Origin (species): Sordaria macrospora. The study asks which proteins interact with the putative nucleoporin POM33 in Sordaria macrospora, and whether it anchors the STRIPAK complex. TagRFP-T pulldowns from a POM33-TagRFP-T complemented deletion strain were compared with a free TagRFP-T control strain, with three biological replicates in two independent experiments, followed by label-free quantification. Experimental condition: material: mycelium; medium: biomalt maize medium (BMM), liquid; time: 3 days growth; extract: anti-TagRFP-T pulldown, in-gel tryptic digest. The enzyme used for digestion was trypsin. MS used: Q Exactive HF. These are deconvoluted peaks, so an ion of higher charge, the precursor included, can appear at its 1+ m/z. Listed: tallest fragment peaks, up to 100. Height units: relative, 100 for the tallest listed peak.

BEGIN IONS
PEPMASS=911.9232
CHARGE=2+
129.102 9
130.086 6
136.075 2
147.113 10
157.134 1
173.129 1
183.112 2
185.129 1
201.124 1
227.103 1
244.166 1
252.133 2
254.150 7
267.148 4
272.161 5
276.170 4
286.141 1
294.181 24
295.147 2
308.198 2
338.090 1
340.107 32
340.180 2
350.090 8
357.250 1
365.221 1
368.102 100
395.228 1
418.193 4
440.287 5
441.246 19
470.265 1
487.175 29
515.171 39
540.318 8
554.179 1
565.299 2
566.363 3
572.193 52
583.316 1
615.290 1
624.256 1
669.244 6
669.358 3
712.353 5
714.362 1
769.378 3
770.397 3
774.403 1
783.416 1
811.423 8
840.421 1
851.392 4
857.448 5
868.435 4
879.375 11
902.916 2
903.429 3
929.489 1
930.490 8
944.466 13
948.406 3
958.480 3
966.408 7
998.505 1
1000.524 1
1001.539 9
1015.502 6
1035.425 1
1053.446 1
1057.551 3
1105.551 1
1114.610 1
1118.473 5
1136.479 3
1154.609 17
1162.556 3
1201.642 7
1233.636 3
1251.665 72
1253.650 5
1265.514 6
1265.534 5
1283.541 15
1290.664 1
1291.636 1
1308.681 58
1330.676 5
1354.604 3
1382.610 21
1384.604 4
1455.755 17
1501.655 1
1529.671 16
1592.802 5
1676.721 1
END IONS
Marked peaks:
147.11  y1
294.18  y2
441.25  y3
540.32  y4
669.36  y5
770.40  y6
857.45  y7
944.47  y8
1057.55  y9
1154.61  y10
1251.67  y11
1308.68  y12
1455.76  y13
1592.80  y14
840.42  y15^2
368.10  b3
515.17  b4
572.19  b5
669.24  b6
879.38  b8
966.41  b9
1053.45  b10
1283.54  b12
1382.61  b13
1529.67  b14
1676.72  b15
129.10  y1-18
130.09  y1-17
276.17  y2-18
1233.64  y11-18
1290.66  y12-18
1291.64  y12-17
350.09  b3-18
554.18  b5-18
948.41  b9-18
1035.43  b10-18
1136.48  b11-18
1265.53  b12-18
340.11  a3
487.18  a4
851.39  a8
1354.60  a13
902.92  prec-18^2
903.43  prec-17^2
173.13  int. LS-28
183.11  int. LS-18
201.12  int. LS
252.13  int. GPP
308.20  int. PPL
365.22  int. GPPL
395.23  int. PPLS
Interpretation: C[+39.9949]SHFGPPLSSTEVFFK (confidence 0.75)
Measured neutral mass: 1821.832 Da